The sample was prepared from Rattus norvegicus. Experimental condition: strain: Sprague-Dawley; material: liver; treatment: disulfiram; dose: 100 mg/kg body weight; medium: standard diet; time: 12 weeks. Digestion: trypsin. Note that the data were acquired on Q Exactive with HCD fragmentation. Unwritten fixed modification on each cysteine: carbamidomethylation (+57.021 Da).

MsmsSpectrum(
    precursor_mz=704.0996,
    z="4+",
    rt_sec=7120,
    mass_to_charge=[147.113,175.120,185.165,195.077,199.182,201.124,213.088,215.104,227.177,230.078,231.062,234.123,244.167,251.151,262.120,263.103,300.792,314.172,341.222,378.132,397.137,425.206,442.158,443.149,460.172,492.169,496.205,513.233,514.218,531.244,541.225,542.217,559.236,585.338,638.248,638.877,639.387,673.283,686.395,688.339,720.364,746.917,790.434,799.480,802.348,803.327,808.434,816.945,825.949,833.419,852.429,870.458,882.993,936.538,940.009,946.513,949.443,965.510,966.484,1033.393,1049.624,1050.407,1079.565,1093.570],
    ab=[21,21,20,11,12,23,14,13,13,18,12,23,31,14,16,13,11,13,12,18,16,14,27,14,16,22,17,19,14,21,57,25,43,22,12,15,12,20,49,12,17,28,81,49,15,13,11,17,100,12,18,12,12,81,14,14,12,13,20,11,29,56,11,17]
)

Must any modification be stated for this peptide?
No, nothing to report.

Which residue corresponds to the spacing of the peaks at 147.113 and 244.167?
The residue matching the gap of 97.054 is proline (P), residue mass 97.053.

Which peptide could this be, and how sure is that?
ETDNVNFDDIASSENLLHLTANRPK
How sure: secure

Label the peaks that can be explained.
147.113: y(1)
199.182: internal LL-CO
213.088: b(2)-H2O
227.177: internal LL
230.078: internal DN
231.062: internal DD
234.123: internal NF-CO
244.167: y(2)
251.151: internal LH
262.120: internal NF
263.103: internal FD
341.222: internal NLL
378.132: internal FDD
442.158: b(4)-H2O
460.172: b(4)
531.244: a(5)
541.225: b(5)-H2O
542.217: b(5)-NH3
559.236: b(5)
638.877: y(11)++
673.283: b(6)
686.395: y(6)
746.917: y(13)++
790.434: y(14)++
799.480: y(7)
802.348: b(7)-H2O
803.327: b(7)-NH3
816.945: y(15)-H2O++
825.949: y(15)++
936.538: y(8)
940.009: y(17)++
1049.624: y(9)
1050.407: b(9)